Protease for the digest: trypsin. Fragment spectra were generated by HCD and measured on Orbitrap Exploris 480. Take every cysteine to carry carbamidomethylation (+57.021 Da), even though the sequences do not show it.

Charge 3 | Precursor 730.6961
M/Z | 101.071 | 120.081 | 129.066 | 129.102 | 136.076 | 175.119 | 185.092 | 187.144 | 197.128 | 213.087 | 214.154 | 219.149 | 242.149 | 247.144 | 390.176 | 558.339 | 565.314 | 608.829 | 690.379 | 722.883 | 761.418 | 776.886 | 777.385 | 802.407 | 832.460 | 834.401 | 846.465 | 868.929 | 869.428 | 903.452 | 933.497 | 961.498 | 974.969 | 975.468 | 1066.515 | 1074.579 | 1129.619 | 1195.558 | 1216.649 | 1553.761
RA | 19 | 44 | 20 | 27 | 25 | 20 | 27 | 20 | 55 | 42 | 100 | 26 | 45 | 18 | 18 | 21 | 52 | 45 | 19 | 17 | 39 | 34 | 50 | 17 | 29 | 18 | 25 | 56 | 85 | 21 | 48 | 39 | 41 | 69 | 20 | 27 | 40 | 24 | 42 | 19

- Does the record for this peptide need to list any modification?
  None to report.

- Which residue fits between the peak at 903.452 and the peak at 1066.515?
  Here the gap is 163.063, a match for tyrosine (Y) with its residue mass of 163.063.

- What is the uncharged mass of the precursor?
  Neutral mass = 3 × (m/z − 1.00728) = 2189.066 Da.

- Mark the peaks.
  101.071 (a1), 120.081 (Imm-F), 136.076 (Imm-Y), 175.119 (y1), 214.154 (a2), 242.149 (b2), 558.339 (y5), 776.886 (y13^2), 777.385 (y13^2 iso1), 802.407 (y7), 868.929 (y15^2), 869.428 (y15^2 iso1), 903.452 (y8), 974.969 (y17^2), 975.468 (y17^2 iso1), 1066.515 (y9), 1195.558 (y10)

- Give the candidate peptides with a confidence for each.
  QLPDPSPFIEYTEDGTPKR
Estimated probability: 99%
Close rivals: none close

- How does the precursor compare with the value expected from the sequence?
  Taking 730.6953 as the calculated m/z, the error equals +1.1 ppm.

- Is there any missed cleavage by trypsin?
  Missed cleavages: 1; C-terminal to K18.

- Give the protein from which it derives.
  Gliding motility protein GldM (BILFYP9_00625, A0A6N2RI50, Bacteroides intestinalis), residues 405 to 423; number of other genes with the same peptide: 2.